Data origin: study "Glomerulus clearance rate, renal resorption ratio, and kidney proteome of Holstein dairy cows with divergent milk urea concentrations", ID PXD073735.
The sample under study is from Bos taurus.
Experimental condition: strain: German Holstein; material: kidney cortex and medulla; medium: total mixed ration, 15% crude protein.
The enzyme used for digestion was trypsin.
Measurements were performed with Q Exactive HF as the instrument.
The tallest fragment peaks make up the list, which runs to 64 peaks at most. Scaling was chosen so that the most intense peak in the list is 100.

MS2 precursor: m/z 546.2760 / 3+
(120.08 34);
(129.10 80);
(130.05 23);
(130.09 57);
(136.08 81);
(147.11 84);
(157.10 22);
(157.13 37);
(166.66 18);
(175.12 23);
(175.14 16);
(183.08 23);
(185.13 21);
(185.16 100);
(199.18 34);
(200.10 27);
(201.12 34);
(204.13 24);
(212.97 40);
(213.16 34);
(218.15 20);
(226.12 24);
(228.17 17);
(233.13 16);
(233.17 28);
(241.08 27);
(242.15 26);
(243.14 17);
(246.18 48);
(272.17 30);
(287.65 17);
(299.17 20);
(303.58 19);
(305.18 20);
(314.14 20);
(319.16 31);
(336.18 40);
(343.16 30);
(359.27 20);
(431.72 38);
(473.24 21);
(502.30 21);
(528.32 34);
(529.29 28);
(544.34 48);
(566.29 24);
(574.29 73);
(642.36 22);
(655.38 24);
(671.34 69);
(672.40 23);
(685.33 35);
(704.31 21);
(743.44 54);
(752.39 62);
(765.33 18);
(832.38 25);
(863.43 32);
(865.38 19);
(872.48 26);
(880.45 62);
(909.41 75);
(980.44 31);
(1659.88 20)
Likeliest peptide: NKTEYEEAQNAIVK, probability 99%
Mods: none | Chemical formula: C70H113N19O26 | Precursor error: -2.6 ppm | Share of listed intensity explained: 28% | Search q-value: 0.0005 | From protein: DNA mismatch repair protein Msh2 (MSH2, Q3MHE4) | Protein positions: 566-579 | Protein's organism: Bos taurus | Order taken from the database: N1-K2, T3-E4, Y5-E6, N10-I12
Peak labels:
147.11: y1+ +K
246.18: y2+ +V
544.34: y5+ +NAI
672.40: y6+ +Q
743.44: y7+ +A
872.48: y8+ +E
243.14: b2+ +NK
473.24: b4+ +TE
129.10: y1-H2O+
130.09: y1-NH3+
228.17: y2-H2O+
655.38: y6-NH3+
226.12: b2-NH3+
299.17: internal NAI
136.08: imm Y